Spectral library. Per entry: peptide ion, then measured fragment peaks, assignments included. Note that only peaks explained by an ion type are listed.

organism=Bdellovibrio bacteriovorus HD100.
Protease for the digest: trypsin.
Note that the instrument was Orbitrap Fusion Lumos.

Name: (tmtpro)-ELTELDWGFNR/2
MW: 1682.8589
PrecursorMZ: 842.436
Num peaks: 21
272.135 38 y2-NH3
289.160 24 y2
305.213 38 tag ion
406.260 52 a1
434.256 167 b1
493.248 47 y4
547.338 64 b2
648.390 38 b3
662.300 68 y5-NH3
679.329 999 y5
759.412 23 b4-H2O
777.425 99 b4
794.355 49 y6
833.428 47 prec-H2O++
833.919 33 prec-NH3++
890.509 52 b5
907.441 95 y7
1005.540 293 b6
1137.533 78 y9
1248.638 30 b8
1250.620 125 y10
Certainty: 0.99

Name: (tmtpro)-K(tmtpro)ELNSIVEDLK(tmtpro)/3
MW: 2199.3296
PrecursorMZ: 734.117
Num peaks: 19
369.261 126 b1++
433.783 272 b2++
451.318 662 y1
490.325 205 b3++
547.344 356 b4++
564.404 719 y2
581.860 201 b5-H2O++
590.860 999 b5++
638.403 222 b6-H2O++
647.405 828 b6++
679.430 372 y3
696.938 420 b7++
728.108 183 prec-H2O+++
761.459 210 b8++
790.462 144 y4-H2O
808.475 644 y4
810.469 153 b9-NH3++
818.970 803 b9++
907.540 564 y5
Certainty: 0.99

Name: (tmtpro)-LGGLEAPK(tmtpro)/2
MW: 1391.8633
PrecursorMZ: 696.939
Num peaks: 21
305.214 198 tag ion
390.303 176 a1
418.299 415 b1
451.319 164 y1
475.320 96 b2
504.346 21 a3
532.341 167 b3
548.372 999 y2
617.431 83 a4
619.410 301 y3
645.426 190 b4
687.933 69 prec-H2O++
730.439 40 y4-H2O
746.469 48 a5
748.450 108 y4
774.466 511 b5
817.509 49 a6
845.504 491 b6
861.532 33 y5
918.559 45 y6
975.578 238 y7
Certainty: 0.99

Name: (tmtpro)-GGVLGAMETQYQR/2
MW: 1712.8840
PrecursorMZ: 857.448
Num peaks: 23
286.150 225 y2-NH3
305.213 420 tag ion
362.235 272 b1
419.255 470 b2
466.239 193 y3
490.328 551 a3
518.326 722 b3
631.408 759 b4
688.431 487 b5
695.345 918 y5
759.464 872 b6
824.386 228 y6
848.436 213 prec-H2O++
848.932 264 prec-NH3++
890.500 748 b7
955.422 368 y7
1019.537 414 b8
1026.465 227 y8
1083.488 999 y9
1196.582 896 y10
1248.655 192 b10
1295.648 187 y11
1352.649 424 y12
Certainty: 0.99